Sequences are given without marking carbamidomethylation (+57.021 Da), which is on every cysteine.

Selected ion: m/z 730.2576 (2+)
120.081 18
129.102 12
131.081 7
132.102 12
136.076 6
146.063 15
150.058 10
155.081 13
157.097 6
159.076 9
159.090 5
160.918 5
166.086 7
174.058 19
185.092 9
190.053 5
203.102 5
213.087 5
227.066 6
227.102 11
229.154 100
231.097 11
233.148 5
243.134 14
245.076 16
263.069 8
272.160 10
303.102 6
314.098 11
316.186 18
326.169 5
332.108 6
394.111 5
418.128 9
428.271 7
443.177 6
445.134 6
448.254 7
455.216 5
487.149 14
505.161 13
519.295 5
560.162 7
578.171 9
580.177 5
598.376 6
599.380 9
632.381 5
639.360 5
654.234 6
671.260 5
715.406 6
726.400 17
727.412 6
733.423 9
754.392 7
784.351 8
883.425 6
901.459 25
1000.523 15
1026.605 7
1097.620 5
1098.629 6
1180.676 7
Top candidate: [Acetyl]-MEDSMDM[Oxidation]DMSPL, 0.40 / [Acetyl]-MEDSMDMDM[Oxidation]SPL, 0.35 / [Acetyl]-MEDSM[Oxidation]DMDMSPL, 0.25
Too few site-determining ions to place the modification firmly.
Protein match: Nucleophosmin (NPM1, P06748) | Protein positions: 1-12 | Measured neutral mass: 1458.501 Da
Labelled peaks, assuming the first:
132.102  y1
229.154  y2
316.186  y3
174.058  b1
303.102  b2
418.128  b3
505.161  b4
487.149  b4-H2O
146.063  a1
314.098  int EDS-H2O
332.108  int EDS
394.111  int MDM[Oxidation]

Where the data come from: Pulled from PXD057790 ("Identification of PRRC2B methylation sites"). Species: Homo sapiens. Conditions of this sample: strain: HEK 293T; extract: chymotrypsin digest. The protease used was chymotrypsin. Which instrument and fragmentation? Q Exactive and HCD.